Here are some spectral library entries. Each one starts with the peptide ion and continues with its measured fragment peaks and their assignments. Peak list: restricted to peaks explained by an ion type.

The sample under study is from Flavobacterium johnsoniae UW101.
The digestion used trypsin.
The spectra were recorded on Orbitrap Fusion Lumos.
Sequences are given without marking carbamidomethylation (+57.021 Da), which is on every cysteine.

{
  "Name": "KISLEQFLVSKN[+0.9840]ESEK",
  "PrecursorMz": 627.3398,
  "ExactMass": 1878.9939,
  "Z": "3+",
  "peak_list": [[173.128, 40, "internal IS-CO"], [201.123, 36, "internal IS"], [214.191, 9, "a2"], [216.134, 13, "internal SK"], [240.098, 9, "internal EQ-H2O"], [242.186, 11, "b2"], [258.108, 12, "internal EQ"], [258.144, 9, "y2-H2O"], [330.166, 12, "internal SLE"], [350.205, 9, "b6++"], [363.189, 22, "y3"], [371.194, 10, "internal LEQ"], [411.696, 13, "y7++"], [492.230, 12, "y4"], [607.258, 20, "y5"], [621.667, 12, "precursor-NH3+++"], [622.000, 20, "precursor-NH3+++ isotope"], [682.378, 11, "b6-NH3"], [699.404, 45, "b6"], [719.862, 14, "y12++"], [735.354, 21, "y6"], [804.375, 12, "y7-H2O"], [818.474, 9, "a7"], [819.917, 58, "y14++"], [822.387, 100, "y7"], [829.446, 13, "b7-NH3"], [846.472, 47, "b7"], [867.448, 10, "b15++"], [876.456, 23, "y15++"], [921.456, 92, "y8"], [959.558, 29, "b8"], [1034.538, 54, "y9"], [1181.611, 34, "y10"], [1292.651, 10, "y11-NH3"], [1309.675, 13, "y11"], [1438.703, 13, "y12"]]
}
Est. probability: 98%